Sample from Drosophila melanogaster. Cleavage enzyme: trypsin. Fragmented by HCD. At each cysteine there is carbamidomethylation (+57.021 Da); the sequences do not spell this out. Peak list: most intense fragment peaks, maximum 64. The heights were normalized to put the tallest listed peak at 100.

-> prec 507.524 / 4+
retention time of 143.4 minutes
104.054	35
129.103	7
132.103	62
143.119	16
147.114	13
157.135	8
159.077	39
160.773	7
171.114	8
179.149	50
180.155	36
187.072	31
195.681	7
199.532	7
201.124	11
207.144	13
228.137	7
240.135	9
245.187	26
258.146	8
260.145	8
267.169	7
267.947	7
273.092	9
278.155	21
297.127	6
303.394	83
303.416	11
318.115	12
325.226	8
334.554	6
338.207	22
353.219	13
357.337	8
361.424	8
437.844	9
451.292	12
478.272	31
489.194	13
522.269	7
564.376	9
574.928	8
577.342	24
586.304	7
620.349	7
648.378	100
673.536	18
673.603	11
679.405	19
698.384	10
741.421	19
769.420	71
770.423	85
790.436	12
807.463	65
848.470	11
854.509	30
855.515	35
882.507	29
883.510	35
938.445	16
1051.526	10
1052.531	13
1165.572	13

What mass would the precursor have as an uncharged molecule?
Evaluating 4 × (m/z − 1.00728) gives 2026.067 Da.

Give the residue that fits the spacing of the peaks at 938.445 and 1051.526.
That is a gap of 113.081, so it matches leucine or isoleucine (L/I) (residue mass 113.084).

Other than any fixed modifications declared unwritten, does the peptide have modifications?
No modifications to list.

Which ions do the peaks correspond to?
104.054 -> Imm-M, 129.103 -> y1-H2O, 147.114 -> y1, 159.077 -> a2, 187.072 -> b2, 240.135 -> internal AVS-H2O, 258.146 -> internal AVS, 260.145 -> y2-H2O, 278.155 -> y2, 318.115 -> b3, 478.272 -> y4, 577.342 -> y5, 648.378 -> y6, 938.445 -> b9, 1051.526 -> b10, 1165.572 -> b11

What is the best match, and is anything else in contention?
{"DAMVEVHGVLNTIAVSLMK": "secure"}

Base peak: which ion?
The signal at m/z 648.378 is annotated y6: the last 6 residues (AVSLMK), charge 1+.

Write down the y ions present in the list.
y1, y2, y4, y5 and y6.

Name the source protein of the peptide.
fumarate hydratase (Fum2, Q9W3X5), residues 313 to 331; the same sequence is also encoded elsewhere (other genes: 2).

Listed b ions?
b2, b3, b9, b10 and b11.